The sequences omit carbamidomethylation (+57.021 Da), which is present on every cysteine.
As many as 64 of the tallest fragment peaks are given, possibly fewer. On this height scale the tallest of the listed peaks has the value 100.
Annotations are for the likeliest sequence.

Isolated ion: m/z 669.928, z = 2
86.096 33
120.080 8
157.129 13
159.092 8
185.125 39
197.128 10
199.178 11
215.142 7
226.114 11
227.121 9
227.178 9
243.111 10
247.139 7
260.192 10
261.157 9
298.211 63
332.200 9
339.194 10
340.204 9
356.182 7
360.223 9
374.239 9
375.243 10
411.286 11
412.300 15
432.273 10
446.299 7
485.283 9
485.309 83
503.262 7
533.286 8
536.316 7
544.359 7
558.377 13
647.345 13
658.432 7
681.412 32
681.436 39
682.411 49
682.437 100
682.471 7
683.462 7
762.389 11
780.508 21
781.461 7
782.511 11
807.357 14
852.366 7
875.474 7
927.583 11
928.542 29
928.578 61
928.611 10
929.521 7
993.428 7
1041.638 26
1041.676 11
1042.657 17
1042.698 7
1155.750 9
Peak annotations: imm. L/I at 86.096, a2 at 199.178, b2 at 227.178, y2 at 260.192, b3 at 298.211, y5 at 544.359, y7-NH3 at 782.511, y9 at 1041.638
Peptide matches:
* LLAELVRARGLK (0.45)

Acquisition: Source organism: Homo sapiens. The sample: material: induced pluripotent stem cells; strain: 32R1-P32. Proteins were cut into peptides with trypsin. Data were collected on TripleTOF 5600.